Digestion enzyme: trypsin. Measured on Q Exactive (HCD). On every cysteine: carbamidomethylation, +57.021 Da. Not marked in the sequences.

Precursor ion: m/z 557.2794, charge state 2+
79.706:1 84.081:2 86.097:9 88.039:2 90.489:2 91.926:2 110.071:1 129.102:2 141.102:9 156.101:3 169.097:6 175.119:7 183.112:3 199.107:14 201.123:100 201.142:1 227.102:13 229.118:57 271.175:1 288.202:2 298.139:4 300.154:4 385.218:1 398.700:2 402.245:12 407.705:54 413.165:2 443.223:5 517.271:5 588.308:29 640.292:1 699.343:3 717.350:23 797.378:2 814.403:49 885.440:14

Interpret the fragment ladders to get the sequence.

From precursor m/z 557.2794 and charge 2+, the neutral mass comes to 1112.544 Da.

y ladder as read from the C-terminus, with water plus a proton (19.018) as the base:
y1 175.119: +156.101 = R
y2 288.202: +113.083 = L/I
y3 402.245: +114.043 = N
y4 517.271: +115.026 = D
y5 588.308: +71.037 = A
y6 717.350: +129.042 = E
y7 814.403: +97.053 = P
y8 885.440: +71.037 = A
MH+ exceeds the last y ion by 228.11, corresponding to a gap that could be D + L/I, or E + V, or M + P

b series read N-terminus first; origin at a proton (1.007):
b2 229.118: +228.111 = a gap that could be D + L/I, or E + V, or M + P
b3 300.154: +71.036 = A

Partial sequence: [228.111 Da]APEADNLR. L = Leu or Ile.

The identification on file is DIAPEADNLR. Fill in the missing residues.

- DI: calculated 228.111, observed 228.111
Calculated mass 1112.546 Da; observed 1112.544 Da.

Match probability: 0.99
What each peak is:
* 175.119 = y_1
* 288.202 = y_2
* 402.245 = y_3
* 517.271 = y_4
* 588.308 = y_5
* 717.350 = y_6
* 814.403 = y_7
* 407.705 = y_7²⁺
* 885.440 = y_8
* 443.223 = y_8²⁺
* 229.118 = b_2
* 300.154 = b_3
* 271.175 = y_2-NH3
* 385.218 = y_3-NH3
* 699.343 = y_6-H2O
* 797.378 = y_7-NH3
* 398.700 = y_7-H2O²⁺
* 88.039 = a_1
* 201.123 = a_2
* 141.102 = int AP-CO
* 169.097 = int AP
* 199.107 = int PE-CO
* 227.102 = int PE
* 298.139 = int APE
* 413.165 = int PEAD
* 640.292 = int PEADNL
* 86.097 = immonium L/I